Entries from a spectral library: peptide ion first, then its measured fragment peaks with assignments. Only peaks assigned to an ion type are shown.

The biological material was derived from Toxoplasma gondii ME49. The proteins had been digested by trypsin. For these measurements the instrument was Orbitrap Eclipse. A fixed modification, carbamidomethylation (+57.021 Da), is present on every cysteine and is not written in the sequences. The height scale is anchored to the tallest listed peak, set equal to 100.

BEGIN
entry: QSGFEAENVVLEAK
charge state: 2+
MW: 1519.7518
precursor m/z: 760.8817
# m/z, Abundance [%], label
101.071, 10, a1
120.080, 100, F immonium
129.102, 30, y1-H2O
130.085, 13, y1-NH3
147.113, 22, y1
177.102, 31, int. GF-CO
188.103, 17, a2
198.087, 15, b2-H2O
199.071, 15, b2-NH3
200.138, 12, y2-H2O
205.097, 14, int. GF
216.098, 20, b2
218.150, 48, y2
277.117, 13, int. FE
329.182, 27, y3-H2O
347.193, 32, y3
403.161, 29, b4-NH3
460.278, 67, y4
532.204, 18, b5-NH3
559.347, 33, y5
658.414, 17, y6
751.881, 98, parent-H2O^2
772.455, 25, y7
863.364, 14, b8
901.503, 70, y8
972.536, 94, y9
1043.478, 30, b10-H2O
1083.573, 24, y10-H2O
1101.580, 62, y10
1248.654, 21, y11
1285.613, 24, b12-H2O
1305.667, 44, y12
1356.639, 16, b13-H2O
END
Probability: 99%

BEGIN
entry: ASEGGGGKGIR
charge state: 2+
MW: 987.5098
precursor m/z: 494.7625
# m/z, Abundance [%], label
84.044, 21, E-H2O immonium
84.080, 11, K-NH3 immonium
86.096, 53, L/I immonium
102.055, 12, E immonium
175.118, 57, y1
271.176, 13, y2-NH3
288.202, 12, y2
345.223, 16, y3
473.328, 9, y4
530.348, 27, y5
587.368, 100, y6
644.372, 37, y7
END
Probability: 99%

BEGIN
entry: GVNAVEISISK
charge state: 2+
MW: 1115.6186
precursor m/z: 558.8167
# m/z, Abundance [%], label
84.081, 6, K-NH3 immonium
86.096, 22, L/I immonium
87.055, 10, N immonium
129.102, 97, a2
130.086, 7, y1-NH3
147.113, 14, y1
157.097, 27, b2
158.092, 23, int. NA-CO
186.087, 26, int. NA
216.134, 8, y2-H2O
229.119, 7, int. VE
234.144, 33, y2
271.140, 49, b3
285.157, 15, int. VNA
314.182, 14, a4
330.167, 6, int. EIS
342.178, 25, b4
347.229, 12, y3
414.199, 11, int. NAVE
434.262, 43, y4
547.348, 30, y5
658.378, 17, y6-H2O
676.389, 96, y6
775.457, 100, y7
846.496, 36, y8
943.505, 16, y9-NH3
960.540, 63, y9
END
Probability: 99%